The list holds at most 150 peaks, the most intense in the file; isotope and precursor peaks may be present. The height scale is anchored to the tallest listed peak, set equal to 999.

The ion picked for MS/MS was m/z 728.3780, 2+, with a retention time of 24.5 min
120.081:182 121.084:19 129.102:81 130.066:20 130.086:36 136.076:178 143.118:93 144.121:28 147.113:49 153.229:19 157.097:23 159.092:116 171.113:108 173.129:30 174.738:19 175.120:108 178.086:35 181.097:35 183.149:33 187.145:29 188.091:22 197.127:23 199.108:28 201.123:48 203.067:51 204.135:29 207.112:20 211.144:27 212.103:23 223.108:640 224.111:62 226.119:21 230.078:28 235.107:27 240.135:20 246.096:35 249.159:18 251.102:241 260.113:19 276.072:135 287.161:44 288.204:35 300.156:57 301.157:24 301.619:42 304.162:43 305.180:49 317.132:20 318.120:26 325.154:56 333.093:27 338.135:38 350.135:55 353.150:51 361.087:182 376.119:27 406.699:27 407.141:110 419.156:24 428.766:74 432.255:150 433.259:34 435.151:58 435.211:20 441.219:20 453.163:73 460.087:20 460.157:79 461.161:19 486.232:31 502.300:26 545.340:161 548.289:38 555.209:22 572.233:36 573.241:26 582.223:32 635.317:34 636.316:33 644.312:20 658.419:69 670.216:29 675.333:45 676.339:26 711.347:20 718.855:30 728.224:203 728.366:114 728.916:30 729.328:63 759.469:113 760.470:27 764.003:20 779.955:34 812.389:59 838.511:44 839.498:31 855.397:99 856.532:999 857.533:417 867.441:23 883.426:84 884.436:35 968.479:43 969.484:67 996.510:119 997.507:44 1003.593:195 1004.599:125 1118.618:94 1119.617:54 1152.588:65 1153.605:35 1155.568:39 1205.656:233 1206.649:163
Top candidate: SYSDFPTIIGSIR
Match probability: 0.99
Mass error: +0.6 ppm
Explained intensity: 60%
Cleavages seen: 10 of 12
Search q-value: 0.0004
Residues whose order the peaks leave open: S1-Y2, G10-S11
Peak annotations:
  120.081 immonium F
  121.084 immonium F iso1
  136.076 immonium Y
  143.118 int(IG-CO)
  144.121 int(IG-CO) iso1
  171.113 int(IG)
  173.129 int(SI-CO)
  175.120 y1
  181.097 int(PT-H2O)
  199.108 int(PT)
  201.123 int(SI)
  203.067 int(SD)
  223.108 a2
  224.111 a2 iso1
  251.102 b2
  288.204 y2
  338.135 b3
  350.135 int(SDF)
  428.766 y8++
  432.255 y4
  433.259 y4 iso1
  435.151 b4-H2O
  453.163 b4
  502.300 y9++
  545.340 y5
  582.223 b5-H2O
  658.419 y6
  759.469 y7
  760.470 y7 iso1
  838.511 y8-H2O
  839.498 y8-NH3
  856.532 y8
  857.533 y8 iso1
  1003.593 y9
  1004.599 y9 iso1
  1118.618 y10
  1119.617 y10 iso1
  1205.656 y11
  1206.649 y11 iso1

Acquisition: The peptides come from proteins digested with trypsin. Mass spectrometer Q Exactive HF, fragmentation HCD.